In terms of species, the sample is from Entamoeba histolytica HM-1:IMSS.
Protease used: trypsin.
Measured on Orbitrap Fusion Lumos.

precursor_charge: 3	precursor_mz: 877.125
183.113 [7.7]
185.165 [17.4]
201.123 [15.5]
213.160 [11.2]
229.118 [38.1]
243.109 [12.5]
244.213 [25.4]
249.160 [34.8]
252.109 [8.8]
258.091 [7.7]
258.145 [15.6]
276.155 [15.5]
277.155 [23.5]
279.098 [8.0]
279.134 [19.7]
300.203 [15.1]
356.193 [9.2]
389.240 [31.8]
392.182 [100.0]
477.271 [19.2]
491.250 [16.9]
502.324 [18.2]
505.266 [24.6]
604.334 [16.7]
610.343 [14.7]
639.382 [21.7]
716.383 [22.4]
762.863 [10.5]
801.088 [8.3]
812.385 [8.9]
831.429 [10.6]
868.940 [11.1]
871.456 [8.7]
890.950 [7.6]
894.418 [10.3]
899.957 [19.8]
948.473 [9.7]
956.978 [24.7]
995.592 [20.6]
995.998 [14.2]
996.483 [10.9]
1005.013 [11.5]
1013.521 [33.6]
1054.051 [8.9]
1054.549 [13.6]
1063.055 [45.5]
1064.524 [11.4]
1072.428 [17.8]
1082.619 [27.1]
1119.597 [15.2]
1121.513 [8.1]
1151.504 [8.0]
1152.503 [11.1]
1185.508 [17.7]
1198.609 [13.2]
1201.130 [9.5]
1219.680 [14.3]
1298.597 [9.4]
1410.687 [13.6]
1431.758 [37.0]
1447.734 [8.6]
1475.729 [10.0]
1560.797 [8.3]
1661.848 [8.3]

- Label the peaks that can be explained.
  276.155: y2 | 389.240: y3 | 502.324: y4 | 639.382: y5 | 995.592: y9 | 1082.619: y10 | 1219.680: y11 | 610.343: y11^2 | 1431.758: y13 | 716.383: y13^2 | 1560.797: y14 | 1661.848: y15 | 831.429: y15^2 | 899.957: y16^2 | 956.978: y17^2 | 1013.521: y18^2 | 1063.055: y19^2 | 1119.597: y20^2 | 1201.130: y21^2 | 801.088: y21^3 | 229.118: b2 | 392.182: b3 | 505.266: b4 | 604.334: b5 | 1198.609: b10 | 1410.687: b12 | 995.998: b18^2 | 1064.524: b19^2 | 258.145: y2-H2O | 890.950: y16-H2O^2 | 948.473: y17-NH3^2 | 1005.013: y18-NH3^2 | 1054.051: y19-H2O^2 | 1054.549: y19-NH3^2 | 201.123: a2 | 477.271: a4 | 871.456: parent-NH3^3 | 185.165: int. IV-CO | 213.160: int. IV | 249.160: int. YI-CO | 252.109: int. NH | 277.155: int. YI | 279.098: int. DY | 491.250: int. DYIV

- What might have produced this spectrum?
  LDYIVLNHTEPDHSGSLVHILEK
Posterior probability: 0.99